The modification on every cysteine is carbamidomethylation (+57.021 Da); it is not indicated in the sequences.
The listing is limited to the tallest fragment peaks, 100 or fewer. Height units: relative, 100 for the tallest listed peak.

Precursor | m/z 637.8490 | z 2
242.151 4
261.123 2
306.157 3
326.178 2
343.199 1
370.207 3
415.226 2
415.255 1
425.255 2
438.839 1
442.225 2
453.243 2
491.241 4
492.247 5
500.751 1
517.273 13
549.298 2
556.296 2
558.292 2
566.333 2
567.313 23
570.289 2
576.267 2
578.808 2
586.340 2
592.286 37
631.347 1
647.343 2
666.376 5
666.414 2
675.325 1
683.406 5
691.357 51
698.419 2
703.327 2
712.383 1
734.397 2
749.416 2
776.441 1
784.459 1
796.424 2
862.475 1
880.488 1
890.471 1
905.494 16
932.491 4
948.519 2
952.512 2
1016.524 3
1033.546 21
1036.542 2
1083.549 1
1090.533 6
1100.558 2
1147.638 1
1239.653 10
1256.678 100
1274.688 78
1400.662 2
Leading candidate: QIQK[+86.0368]VTNAMR, 0.90
Calculated monoisotopic mass: 1273.6813 Da
Explained intensity: 61%
Cleavages seen: 7 of 9
Organism: Mus musculus
Residues the ladder does not order: Q1-I2, N7-A8
Marked peaks:
mz,ion
306.157,y2
491.241,y4
592.286,y5
691.357,y6
905.494,y7
453.243,y7++
1033.546,y8
517.273,y8++
242.151,b2
370.207,b3
683.406,b5
784.459,b6
1100.558,b9
1016.524,y8-NH3
566.333,b4-H2O
567.313,b4-NH3
666.376,b5-NH3
880.488,b7-H2O
952.512,b8-NH3
1083.549,b9-NH3
1274.688,precursor
343.199,internal QK[+86.0368]
415.255,internal K[+86.0368]VT

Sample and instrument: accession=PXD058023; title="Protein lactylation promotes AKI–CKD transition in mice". Source species: Mus musculus. Conditions of this sample: material: kidney. Digestion of the proteins employed trypsin. Data acquired on timsTOF Pro. Fragment m/z values are singly charged equivalents where a charge could be assigned, and as recorded otherwise.